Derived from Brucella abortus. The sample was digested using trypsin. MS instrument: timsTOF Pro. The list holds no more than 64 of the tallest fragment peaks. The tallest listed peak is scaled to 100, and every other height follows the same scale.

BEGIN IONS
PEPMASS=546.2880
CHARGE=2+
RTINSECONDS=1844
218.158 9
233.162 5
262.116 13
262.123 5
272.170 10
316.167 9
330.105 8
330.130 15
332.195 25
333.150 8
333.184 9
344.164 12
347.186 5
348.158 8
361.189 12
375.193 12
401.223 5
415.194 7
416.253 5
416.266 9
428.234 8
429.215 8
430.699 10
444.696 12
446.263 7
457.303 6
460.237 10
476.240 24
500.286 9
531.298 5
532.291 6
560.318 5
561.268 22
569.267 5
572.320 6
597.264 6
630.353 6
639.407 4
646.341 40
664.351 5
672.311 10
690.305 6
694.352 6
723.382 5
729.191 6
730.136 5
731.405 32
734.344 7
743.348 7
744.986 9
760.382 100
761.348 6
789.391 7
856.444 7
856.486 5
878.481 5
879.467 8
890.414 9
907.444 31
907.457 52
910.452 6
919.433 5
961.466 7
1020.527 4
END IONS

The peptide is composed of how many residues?
Number of residues: 10.

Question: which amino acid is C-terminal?
K = lysine.

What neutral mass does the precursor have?
1090.561 Da, obtained as 2 × (m/z − 1.00728).

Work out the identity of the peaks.
347.186 is y(3); 476.240 is y(4); 646.341 is y(6); 760.382 is y(7); 907.457 is y(8); 1020.527 is y(9); 332.195 is b(3); 743.348 is y(7)-NH3; 890.414 is y(8)-NH3; 428.234 is b(4)-H2O; 429.215 is b(4)-NH3; 330.130 is int AEE; 361.189 is int FNV

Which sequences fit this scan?
ALFNVAEEAK
Confidence in the match: 99%

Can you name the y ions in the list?
y3, y4, y6, y7, y8 and y9.

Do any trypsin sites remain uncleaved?
None were missed.